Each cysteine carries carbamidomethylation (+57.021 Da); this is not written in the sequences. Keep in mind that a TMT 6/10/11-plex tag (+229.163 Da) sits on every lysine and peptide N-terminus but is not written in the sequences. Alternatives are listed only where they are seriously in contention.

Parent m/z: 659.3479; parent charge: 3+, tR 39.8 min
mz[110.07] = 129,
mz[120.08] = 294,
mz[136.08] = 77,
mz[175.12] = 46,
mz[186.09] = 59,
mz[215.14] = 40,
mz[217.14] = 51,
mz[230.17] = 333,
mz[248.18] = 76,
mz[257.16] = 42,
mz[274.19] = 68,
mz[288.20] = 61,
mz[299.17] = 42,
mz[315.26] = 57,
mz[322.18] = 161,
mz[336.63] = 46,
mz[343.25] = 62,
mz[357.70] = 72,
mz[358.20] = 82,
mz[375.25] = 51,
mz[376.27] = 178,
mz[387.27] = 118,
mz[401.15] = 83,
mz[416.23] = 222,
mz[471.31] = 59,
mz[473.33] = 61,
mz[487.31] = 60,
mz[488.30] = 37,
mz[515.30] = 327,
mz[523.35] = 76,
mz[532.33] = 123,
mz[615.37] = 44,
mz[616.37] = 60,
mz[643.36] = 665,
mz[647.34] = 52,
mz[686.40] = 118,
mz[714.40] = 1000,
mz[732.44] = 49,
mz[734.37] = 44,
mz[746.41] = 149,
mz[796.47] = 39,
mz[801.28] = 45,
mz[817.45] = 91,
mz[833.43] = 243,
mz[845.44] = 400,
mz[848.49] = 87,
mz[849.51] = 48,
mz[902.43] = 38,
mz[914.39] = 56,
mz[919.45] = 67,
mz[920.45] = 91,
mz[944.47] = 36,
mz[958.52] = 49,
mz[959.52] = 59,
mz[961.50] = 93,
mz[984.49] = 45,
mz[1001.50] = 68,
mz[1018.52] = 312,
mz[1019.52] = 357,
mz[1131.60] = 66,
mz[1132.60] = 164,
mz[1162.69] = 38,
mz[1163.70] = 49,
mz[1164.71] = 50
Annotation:
714.40 → b5
643.36 → b4
845.44 → b6
1019.52 → y9 isotope
230.17 → tag ion
515.30 → b3
1018.52 → y9
833.43 → y7
416.23 → b2
746.41 → y6
387.27 → y3
686.40 → a5
961.50 → y8
817.45 → a6
1001.50 → y9-NH3
274.19 → y2
1131.60 → y10
487.31 → a3
186.09 → int. GQ
958.52 → b7
615.37 → a4
257.16 → y2-NH3
299.17 → int. VQA
944.47 → y8-NH3
Rank 1: GEVQAMLGQSTEELRV
Chance of being right: 99%
PTMs: only the fixed ones | Chemical formula: C80[13C]4H143N22[15N]O29S | Protein match: Apolipoprotein E (APOE, P02649) | Location: 138-153 | Protein's organism: Homo sapiens

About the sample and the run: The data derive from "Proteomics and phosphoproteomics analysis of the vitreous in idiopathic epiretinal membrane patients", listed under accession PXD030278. Derived from Homo sapiens. Conditions of this sample: material: vitreous humor. The proteins underwent trypsin digestion. Fragmentation: HCD; instrument: Orbitrap Exploris 480.